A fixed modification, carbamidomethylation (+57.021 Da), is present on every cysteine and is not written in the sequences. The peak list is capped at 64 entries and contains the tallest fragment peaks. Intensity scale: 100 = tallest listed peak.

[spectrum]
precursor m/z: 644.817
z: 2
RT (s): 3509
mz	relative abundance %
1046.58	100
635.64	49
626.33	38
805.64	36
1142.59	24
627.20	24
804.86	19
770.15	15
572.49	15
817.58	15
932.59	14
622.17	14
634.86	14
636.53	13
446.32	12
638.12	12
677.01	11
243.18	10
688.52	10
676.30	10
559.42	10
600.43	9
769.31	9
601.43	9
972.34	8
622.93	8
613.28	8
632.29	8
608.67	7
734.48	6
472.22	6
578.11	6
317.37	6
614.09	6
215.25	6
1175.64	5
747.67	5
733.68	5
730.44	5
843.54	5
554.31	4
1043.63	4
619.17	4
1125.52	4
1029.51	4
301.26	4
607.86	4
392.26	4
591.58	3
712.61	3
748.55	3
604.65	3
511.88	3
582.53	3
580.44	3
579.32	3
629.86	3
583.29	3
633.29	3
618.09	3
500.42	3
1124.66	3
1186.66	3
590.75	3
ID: IENDEELEAVK
Confidence in the match: 0.99
Molecular formula: C54H89N13O23; Intensity explained: 43%; Backbone bonds with an ion: 10 of 10; Protein's organism: Saccharomyces cerevisiae; Measured neutral mass: 1287.619 Da; Residues whose order the peaks leave open: none
Peak annotations:
y3 317.37
y4 446.32
y5 559.42
y6 688.52
y7 817.58
y8 932.59
y9 1046.58
y10 1175.64
b2 243.18
b4 472.22
b6 730.44
b7 843.54
b9 1043.63
b10 1142.59
y9-NH3 1029.51
b10-H2O 1124.66
b10-NH3 1125.52
a2 215.25
p-H2O^2 635.64

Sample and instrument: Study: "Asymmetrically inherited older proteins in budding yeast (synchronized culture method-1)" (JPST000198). Sample source (organism): Saccharomyces cerevisiae. Protease: trypsin. Analysis was carried out on LTQ Orbitrap. Fragment masses are of low resolution, good to about 0.5 m/z.